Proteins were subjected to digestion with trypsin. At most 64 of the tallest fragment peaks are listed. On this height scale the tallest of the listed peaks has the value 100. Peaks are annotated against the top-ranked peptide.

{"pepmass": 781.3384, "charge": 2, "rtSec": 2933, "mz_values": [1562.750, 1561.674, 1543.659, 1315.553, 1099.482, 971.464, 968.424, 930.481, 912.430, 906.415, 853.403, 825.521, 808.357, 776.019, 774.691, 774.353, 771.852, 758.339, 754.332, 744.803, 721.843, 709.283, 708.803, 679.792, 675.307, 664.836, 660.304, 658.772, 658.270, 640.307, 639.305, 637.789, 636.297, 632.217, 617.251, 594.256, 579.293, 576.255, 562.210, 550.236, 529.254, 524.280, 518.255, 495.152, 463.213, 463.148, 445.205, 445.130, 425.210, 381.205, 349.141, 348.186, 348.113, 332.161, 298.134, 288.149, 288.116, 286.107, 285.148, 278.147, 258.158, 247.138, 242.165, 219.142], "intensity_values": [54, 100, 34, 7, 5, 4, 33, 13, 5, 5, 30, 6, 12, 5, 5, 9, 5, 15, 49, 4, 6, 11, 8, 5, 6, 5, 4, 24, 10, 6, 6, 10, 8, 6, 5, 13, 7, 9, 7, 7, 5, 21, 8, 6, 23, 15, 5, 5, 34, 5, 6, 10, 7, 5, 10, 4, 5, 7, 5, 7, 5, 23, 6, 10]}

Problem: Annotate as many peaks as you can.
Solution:
425.21,y3 +SYR
524.28,y4 +V
639.31,y5 +D
754.33,y6 +D
853.40,y7 +V
968.42,y8 +D
1099.48,y9 +M
550.24,y9++
1315.55,y11 +TD
658.27,y11++
247.14,b2 +FV
348.19,b3 +T
463.21,b4 +D
594.26,b5 +M
709.28,b6 +D
808.36,b7 +V
445.21,b4-H2O
576.26,b5-H2O
1561.67,precursor
463.15,int(TDMD)

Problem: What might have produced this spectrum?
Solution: FVTDMDVDDVSYR - confident, 99%

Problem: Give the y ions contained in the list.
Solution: y3, y4, y5, y6, y7, y8, y9 and y11.

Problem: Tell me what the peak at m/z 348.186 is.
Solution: Ion: b3. m/z: 348.186. Corresponds to the first 3 residues (FVT), charge 1+.

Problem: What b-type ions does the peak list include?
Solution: b2, b3, b4, b5, b6 and b7.